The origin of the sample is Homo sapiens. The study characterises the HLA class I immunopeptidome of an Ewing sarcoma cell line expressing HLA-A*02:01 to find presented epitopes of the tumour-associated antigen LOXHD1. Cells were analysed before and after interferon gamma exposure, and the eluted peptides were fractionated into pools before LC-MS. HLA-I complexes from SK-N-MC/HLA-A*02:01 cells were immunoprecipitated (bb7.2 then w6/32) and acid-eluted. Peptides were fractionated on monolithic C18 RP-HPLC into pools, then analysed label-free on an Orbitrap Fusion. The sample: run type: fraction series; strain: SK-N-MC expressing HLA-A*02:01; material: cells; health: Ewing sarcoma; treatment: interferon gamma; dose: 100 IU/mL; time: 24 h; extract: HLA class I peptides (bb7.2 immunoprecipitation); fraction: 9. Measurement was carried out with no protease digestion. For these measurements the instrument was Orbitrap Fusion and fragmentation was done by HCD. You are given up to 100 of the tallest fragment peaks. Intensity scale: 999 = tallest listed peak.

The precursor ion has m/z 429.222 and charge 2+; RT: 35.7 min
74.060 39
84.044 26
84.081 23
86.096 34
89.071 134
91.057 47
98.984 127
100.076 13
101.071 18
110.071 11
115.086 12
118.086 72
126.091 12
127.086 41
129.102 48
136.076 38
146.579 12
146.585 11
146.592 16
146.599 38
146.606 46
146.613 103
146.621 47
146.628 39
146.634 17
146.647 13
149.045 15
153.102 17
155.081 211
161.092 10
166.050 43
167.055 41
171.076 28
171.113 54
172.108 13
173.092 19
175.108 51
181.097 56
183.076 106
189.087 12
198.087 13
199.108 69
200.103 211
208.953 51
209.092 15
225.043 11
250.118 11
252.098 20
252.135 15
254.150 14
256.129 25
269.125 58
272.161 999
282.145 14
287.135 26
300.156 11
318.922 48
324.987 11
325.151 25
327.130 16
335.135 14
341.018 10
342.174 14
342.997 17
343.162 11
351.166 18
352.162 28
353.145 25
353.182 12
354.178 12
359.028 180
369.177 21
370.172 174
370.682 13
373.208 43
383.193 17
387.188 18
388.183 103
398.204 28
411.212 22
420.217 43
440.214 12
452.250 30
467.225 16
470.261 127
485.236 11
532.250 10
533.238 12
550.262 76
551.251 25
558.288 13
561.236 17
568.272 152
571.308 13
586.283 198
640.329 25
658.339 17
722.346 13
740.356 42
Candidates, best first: {"AQSTPTPGV": 0.99}
Modified residues: none
Molecular formula: C36H60N10O14
Monoisotopic mass: 856.4290 Da
Intensity explained: 64%
Bond coverage: 7 of 8
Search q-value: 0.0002
Protein: Protein PRRC2A (PRRC2A, P48634)
Position in protein: 555-563
Organism: Homo sapiens
Precursor neutral mass: 856.429 Da
Identified fragments: 118.086 [y1]; 175.108 [y2]; 272.161 [y3]; 373.208 [y4]; 470.261 [y5]; 571.308 [y6]; 658.339 [y7]; 200.103 [b2]; 287.135 [b3]; 388.183 [b4]; 485.236 [b5]; 586.283 [b6]; 740.356 [b8]; 100.076 [y1-H2O]; 254.150 [y3-H2O]; 452.250 [y5-H2O]; 640.329 [y7-H2O]; 183.076 [b2-NH3]; 269.125 [b3-H2O]; 370.172 [b4-H2O]; 467.225 [b5-H2O]; 568.272 [b6-H2O]; 722.346 [b8-H2O]; 172.108 [a2]; 558.288 [a6]; 420.217 [prec-H2O++]; 127.086 [internal PG-CO]; 155.081 [internal PG]; 161.092 [internal ST-CO]; 171.076 [internal ST-H2O]; 171.113 [internal TP-CO]; 181.097 [internal TP-H2O]; 189.087 [internal ST]; 199.108 [internal TP]; 256.129 [internal TPG]; 282.145 [internal TPT-H2O]; 300.156 [internal TPT]; 353.182 [internal PTPG]; 387.188 [internal STPT]; 74.060 [T immonium]; 84.044 [Q-NH3 immonium]; 101.071 [Q immonium]